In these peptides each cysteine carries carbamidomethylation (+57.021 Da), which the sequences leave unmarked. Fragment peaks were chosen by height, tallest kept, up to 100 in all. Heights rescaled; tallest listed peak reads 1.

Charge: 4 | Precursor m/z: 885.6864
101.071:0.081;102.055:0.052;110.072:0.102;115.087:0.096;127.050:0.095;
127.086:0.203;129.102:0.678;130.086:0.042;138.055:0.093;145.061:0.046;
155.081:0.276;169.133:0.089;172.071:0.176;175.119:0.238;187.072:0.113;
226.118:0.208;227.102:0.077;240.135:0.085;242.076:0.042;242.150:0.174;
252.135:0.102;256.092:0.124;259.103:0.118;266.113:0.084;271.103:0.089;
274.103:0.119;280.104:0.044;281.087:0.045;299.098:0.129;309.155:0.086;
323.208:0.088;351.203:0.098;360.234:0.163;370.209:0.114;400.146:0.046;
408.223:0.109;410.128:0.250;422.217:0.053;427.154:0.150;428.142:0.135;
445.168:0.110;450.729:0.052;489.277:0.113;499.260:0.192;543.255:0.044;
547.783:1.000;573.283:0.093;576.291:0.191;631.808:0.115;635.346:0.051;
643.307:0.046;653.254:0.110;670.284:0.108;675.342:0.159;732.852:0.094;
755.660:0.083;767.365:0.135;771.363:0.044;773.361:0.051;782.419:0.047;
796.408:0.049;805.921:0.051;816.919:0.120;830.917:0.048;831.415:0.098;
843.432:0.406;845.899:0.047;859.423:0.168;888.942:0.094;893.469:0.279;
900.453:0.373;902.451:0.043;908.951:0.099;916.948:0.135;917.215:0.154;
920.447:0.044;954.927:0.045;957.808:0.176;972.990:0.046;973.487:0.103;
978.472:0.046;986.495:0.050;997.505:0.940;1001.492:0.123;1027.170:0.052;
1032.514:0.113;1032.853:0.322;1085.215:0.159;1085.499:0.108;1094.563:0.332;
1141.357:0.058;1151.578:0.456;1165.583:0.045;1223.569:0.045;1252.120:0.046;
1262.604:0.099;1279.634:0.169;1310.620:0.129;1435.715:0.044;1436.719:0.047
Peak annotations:
- 175.119: y1 +R
- 360.234: y3 +GK
- 489.277: y4 +E
- 675.342: y6 +GE
- 843.432: y8 +PA
- 422.217: y8++
- 900.453: y9 +G
- 450.729: y9++
- 997.505: y10 +P
- 499.260: y10++
- 1094.563: y11 +P
- 547.783: y11++
- 1151.578: y12 +G
- 576.291: y12++
- 1279.634: y13 +Q
- 1435.715: y15 +GV
- 893.469: y19++
- 986.495: y21++ +GE
- 1032.514: y34+++
- 172.071: b2 +GN
- 259.103: b3 +S
- 445.168: b5 +GE
- 670.284: b8 +PGA
- 954.927: b22++
- 1223.569: b28++
- 1262.604: y13-NH3
- 631.808: y13-NH3++
- 242.076: b3-NH3
- 299.098: b4-NH3
- 427.154: b5-H2O
- 428.142: b5-NH3
- 653.254: b8-NH3
- 127.050: SG-H2O internal
- 127.086: PG-CO internal
- 145.061: SG internal
- 155.081: PG internal
- 187.072: GE internal
- 226.118: PGA internal
- 227.102: EP internal
- 252.135: PGP internal
- 256.092: SGE-H2O internal
- 274.103: SGE internal
- 309.155: GPPG internal
- 351.203: PGPV internal
- 370.209: PGSK internal
- 408.223: PGPVG internal
- 101.071: imm(Q)
- 102.055: imm(E)
- 1032.853: y34+++ 13C
- 1436.719: y15 13C
Match: GNSGEPGAPGSKGDTGAKGEPGPVGVQGPPGPAGEEGKR
Estimated probability: 0.90
Other contenders: none
Mods: none | Intensity explained: 65% | Protein match: Collagen alpha-1(I) chain (COL1A1, P02452) | Residues the ladder does not order: G1-N2, G4-E5, P6-A8, P9-K18, G19-E20, P21-G22, P23-V24, G25-V26, P32-A33, G34-E35, G37-K38

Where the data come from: Sample species: Homo sapiens. Conditions of this sample: material: primary fibroblasts; treatment: untreated control; extract: cytoplasmic fraction; method: LC-MS/MS data-dependent, Q Exactive, label-free. The proteins had been digested by trypsin. Fragmentation used: HCD.